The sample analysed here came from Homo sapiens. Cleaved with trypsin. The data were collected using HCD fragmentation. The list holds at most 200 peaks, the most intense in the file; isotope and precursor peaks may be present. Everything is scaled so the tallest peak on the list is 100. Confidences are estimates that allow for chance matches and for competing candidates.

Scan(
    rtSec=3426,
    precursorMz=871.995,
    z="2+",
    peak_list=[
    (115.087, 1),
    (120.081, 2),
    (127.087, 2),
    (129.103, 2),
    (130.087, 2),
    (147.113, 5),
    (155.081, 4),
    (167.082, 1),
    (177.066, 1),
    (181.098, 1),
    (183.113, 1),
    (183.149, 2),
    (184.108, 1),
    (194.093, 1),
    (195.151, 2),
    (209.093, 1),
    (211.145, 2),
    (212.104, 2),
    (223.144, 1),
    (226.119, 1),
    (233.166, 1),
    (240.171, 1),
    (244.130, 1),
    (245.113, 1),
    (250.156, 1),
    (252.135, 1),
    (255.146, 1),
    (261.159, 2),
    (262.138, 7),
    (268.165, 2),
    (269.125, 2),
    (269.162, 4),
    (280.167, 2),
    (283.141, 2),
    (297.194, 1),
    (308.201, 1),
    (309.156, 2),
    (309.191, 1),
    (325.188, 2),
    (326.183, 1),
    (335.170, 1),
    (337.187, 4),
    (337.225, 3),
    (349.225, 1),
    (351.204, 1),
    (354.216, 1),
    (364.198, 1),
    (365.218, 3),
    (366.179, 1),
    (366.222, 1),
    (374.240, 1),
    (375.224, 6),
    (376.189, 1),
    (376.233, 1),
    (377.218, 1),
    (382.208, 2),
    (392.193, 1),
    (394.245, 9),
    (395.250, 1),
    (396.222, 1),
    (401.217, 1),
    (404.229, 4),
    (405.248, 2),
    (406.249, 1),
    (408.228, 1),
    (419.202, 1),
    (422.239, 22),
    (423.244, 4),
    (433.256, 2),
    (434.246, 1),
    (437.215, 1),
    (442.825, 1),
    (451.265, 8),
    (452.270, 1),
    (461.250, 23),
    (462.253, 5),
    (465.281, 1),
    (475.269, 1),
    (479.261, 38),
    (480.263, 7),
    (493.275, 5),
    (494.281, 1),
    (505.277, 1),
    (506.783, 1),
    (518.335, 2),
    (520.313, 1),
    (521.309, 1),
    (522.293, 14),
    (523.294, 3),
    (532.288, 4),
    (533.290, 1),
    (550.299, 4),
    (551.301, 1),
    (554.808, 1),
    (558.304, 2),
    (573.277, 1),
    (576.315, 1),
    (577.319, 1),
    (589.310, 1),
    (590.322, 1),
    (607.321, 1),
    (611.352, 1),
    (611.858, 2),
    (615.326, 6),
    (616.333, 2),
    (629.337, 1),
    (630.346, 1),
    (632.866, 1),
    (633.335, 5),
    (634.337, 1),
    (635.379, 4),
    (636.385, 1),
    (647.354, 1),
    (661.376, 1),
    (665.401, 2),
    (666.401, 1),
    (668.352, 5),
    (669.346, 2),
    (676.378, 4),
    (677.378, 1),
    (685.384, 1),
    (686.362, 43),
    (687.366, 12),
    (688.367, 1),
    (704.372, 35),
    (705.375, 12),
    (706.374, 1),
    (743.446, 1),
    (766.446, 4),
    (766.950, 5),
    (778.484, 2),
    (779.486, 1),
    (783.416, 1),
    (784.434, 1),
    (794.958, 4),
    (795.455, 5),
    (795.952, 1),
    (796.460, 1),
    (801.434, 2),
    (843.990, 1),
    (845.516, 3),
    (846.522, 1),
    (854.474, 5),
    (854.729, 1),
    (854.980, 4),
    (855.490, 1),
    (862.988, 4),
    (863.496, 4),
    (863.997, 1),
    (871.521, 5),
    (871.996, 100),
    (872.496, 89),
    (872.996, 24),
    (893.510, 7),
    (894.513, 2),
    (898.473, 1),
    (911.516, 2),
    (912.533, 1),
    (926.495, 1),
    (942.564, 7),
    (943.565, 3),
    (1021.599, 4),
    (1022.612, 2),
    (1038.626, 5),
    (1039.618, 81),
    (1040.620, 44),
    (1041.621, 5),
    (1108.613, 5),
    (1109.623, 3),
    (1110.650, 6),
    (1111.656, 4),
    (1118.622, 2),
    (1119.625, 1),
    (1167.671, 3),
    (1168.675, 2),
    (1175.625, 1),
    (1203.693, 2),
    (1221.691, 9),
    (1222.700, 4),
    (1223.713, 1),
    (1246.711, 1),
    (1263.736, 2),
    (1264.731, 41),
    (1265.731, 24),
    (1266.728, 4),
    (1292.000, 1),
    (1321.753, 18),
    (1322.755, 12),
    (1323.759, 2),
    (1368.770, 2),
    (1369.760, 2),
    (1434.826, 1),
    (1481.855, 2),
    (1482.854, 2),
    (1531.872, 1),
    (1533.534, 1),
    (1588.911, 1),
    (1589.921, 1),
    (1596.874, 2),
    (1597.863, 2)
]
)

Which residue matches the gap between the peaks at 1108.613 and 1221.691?
The observed gap, 113.078, agrees with the residue mass of leucine or isoleucine (L/I), 113.084.

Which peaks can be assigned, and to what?
147.113	y1 +K
262.138	y2 +N(deam)
375.224	y3 +L
522.293	y4 +F
635.379	y5 +L
845.516	y7 +PL
942.564	y8 +P
1039.618	y9 +P
520.313	y9++
1110.650	y10 +A
1167.671	y11 +G
1264.731	y12 +P
632.866	y12++
1321.753	y13 +G
661.376	y13++
1434.826	y14 +L
1531.872	y15 +P
766.446	y15++
1588.911	y16 +G
794.958	y16++
155.081	b2 +GP
212.104	b3 +G
309.156	b4 +P
422.239	b5 +L
479.261	b6 +G
576.315	b7 +P
633.335	b8 +G
704.372	b9 +A
801.434	b10 +P
898.473	b11 +P
1108.613	b13 +PL
1221.691	b14 +L
1368.770	b15 +F
1481.855	b16 +L
1596.874	b17 +N(deam)
129.103	y1-H2O
130.087	y1-NH3
244.130	y2-H2O
245.113	y2-NH3
194.093	b3-H2O
404.229	b5-H2O
461.250	b6-H2O
558.304	b7-H2O
615.326	b8-H2O
686.362	b9-H2O
783.416	b10-H2O
1203.693	b14-H2O
127.087	a2
184.108	a3
394.245	a5
451.265	a6
676.378	a9
862.988	precursor-H2O++
871.996	precursor++
183.149	internal PL-CO
211.145	internal PL
226.119	internal PGA
233.166	internal LF-CO
252.135	internal PGP
261.159	internal LF
268.165	internal GPL
283.141	internal GPGA
325.188	internal GPLG
365.218	internal PGPL
376.189	internal FLN(deam)
405.248	internal PPPL
493.275	internal PLGPGA
518.335	internal PPPLL
665.401	internal PPPLLF
120.081	Imm-F
366.222	internal PGPL 13C
395.250	a5 13C
406.249	internal PPPL 13C
423.244	b5 13C
452.270	a6 13C
462.253	b6-H2O 13C
480.263	b6 13C
494.281	internal PLGPGA 13C
523.294	y4 13C
577.319	b7 13C
616.333	b8-H2O 13C
634.337	b8 13C
636.385	y5 13C
666.401	internal PPPLLF 13C
677.378	a9 13C
687.366	b9-H2O 13C
688.367	b9-H2O 13C2
705.375	b9 13C
706.374	b9 13C2
766.950	y15++ 13C
795.455	y16++ 13C
795.952	y16++ 13C2
796.460	y16++ 13C3
846.522	y7 13C
863.496	precursor-H2O++ 13C
863.997	precursor-H2O++ 13C2
872.496	precursor++ 13C
872.996	precursor++ 13C2
943.565	y8 13C
1040.620	y9 13C
1041.621	y9 13C2
1109.623	b13 13C
1111.656	y10 13C
1168.675	y11 13C
1222.700	b14 13C
1223.713	b14 13C2
1265.731	y12 13C
1266.728	y12 13C2
1322.755	y13 13C
1323.759	y13 13C2
1482.854	b16 13C
1589.921	y16 13C

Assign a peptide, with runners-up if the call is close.
1. GPGPLGPGAPPPLLFLN(deam)K [95%]

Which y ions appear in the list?
y1, y2, y3, y4, y5, y7, y8, y9, y10, y11, y12, y13, y14, y15 and y16.

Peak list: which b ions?
b2, b3, b4, b5, b6, b7, b8, b9, b10, b11, b13, b14, b15, b16 and b17.

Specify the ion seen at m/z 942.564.
m/z 942.564 = y8; the last 8 residues (PPLLFLNK), charge 1+.